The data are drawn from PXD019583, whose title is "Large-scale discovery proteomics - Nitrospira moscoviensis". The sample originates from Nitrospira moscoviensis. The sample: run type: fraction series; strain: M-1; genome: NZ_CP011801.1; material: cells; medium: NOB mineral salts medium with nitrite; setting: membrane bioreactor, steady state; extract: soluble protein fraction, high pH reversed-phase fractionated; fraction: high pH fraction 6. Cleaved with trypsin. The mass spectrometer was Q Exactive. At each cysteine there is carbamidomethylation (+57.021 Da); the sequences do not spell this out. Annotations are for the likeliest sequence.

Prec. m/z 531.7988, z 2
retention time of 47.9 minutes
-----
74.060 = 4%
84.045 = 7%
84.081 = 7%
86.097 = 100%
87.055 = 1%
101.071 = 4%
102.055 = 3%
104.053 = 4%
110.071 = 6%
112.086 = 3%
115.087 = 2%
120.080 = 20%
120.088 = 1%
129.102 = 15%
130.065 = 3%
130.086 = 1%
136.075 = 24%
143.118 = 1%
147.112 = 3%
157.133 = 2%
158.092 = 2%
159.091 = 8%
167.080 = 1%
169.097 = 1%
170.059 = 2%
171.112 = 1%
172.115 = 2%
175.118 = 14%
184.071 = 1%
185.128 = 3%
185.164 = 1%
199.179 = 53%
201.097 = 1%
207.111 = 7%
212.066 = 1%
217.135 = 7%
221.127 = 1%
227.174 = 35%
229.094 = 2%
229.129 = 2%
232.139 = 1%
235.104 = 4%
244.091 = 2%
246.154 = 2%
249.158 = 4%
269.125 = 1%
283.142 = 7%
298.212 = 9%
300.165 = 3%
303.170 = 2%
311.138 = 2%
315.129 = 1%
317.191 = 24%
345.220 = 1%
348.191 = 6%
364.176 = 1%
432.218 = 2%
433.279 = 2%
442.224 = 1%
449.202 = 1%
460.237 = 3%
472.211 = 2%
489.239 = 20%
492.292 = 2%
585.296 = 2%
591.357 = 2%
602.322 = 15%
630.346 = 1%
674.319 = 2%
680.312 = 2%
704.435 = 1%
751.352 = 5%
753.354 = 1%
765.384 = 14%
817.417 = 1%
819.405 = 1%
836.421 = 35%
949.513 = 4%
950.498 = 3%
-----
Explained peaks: immonium L/I (86.10), immonium R-NH3 (112.09), immonium Y (136.08), internal LG-CO (143.12), internal LA-CO (157.13), y1-NH3 (158.09), internal LG (171.11), y1 (175.12), internal LA (185.13), a2 (199.18), internal AY-CO (207.11), b2 (227.17), y2-NH3 (229.13), internal AY (235.10), internal GDA (244.09), y2 (246.15), b3 (298.21), y3-NH3 (300.17), internal GDAA (315.13), y3 (317.19), internal LAY (348.19), y4 (432.22), internal YLGD (449.20), y5-NH3 (472.21), y5 (489.24), y6-NH3 (585.30), y6 (602.32), y7 (765.38), y8 (836.42), y9 (949.51)
Shortlist:
1) ILAYLGDAAR [0.99]
Modifications: none
Monoisotopic mass: 1061.5869 Da
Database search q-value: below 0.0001
Source protein: Aminopeptidase (NITMOv2_0271, A0A0K2G701)
Location: 743-752
Protein's organism: Nitrospira moscoviensis
Order not shown by the fragments: none